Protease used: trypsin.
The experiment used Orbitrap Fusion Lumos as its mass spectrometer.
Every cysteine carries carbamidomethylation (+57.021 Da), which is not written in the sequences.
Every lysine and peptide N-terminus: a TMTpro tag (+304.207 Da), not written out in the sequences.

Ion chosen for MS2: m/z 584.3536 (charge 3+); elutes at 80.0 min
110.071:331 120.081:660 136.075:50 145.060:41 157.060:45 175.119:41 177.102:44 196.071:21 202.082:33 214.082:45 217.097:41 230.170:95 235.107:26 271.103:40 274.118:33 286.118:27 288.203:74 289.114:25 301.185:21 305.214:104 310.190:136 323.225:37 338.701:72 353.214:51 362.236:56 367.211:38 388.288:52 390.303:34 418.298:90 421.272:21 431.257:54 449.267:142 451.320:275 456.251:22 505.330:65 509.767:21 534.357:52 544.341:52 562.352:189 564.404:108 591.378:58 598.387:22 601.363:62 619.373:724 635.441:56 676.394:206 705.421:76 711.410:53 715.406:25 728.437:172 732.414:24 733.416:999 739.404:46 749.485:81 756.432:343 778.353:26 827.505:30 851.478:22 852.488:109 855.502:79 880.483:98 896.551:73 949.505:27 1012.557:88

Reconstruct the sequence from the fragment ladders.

The neutral mass of the precursor (m/z 584.3536, 3+) is 1750.039 Da.

With water plus a proton (19.018) as the starting point, the y ladder from the C-terminus reads:
y1 451.320: +432.302 = K(+304.21)
y2 564.404: +113.084 = L/I
y3 635.441: +71.037 = A
y4 749.485: +114.044 = N
y5 896.551: +147.066 = F
MH+ minus the last y ion: 854.50 = a gap, not read here

b series from the N-terminal end, starting value H+ (1.007):
b1 418.298: +417.291 = L/I with the terminal +304.21
b2 505.330: +87.032 = S
b3 619.373: +114.043 = N
b4 756.432: +137.059 = H
b5 855.502: +99.070 = V

The peptide LSNHVFNALK is the match, with a theoretical mass of 1750.039 Da. Telling L from I takes more than these masses.

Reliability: confident
Annotation: 619.37 [b3], 120.08 [imm. F], 756.43 [b4], 110.07 [imm. H], 451.32 [y1], 728.44 [a4], 564.40 [y2], 305.21 [whole tag], 418.30 [b1], 749.49 [y4], 855.50 [b5], 896.55 [y5], 505.33 [b2], 601.36 [b3-H2O], 591.38 [a3], 635.44 [y3], 739.40 [b4-NH3], 390.30 [a1], 202.08 [int(SN)], 827.51 [a5]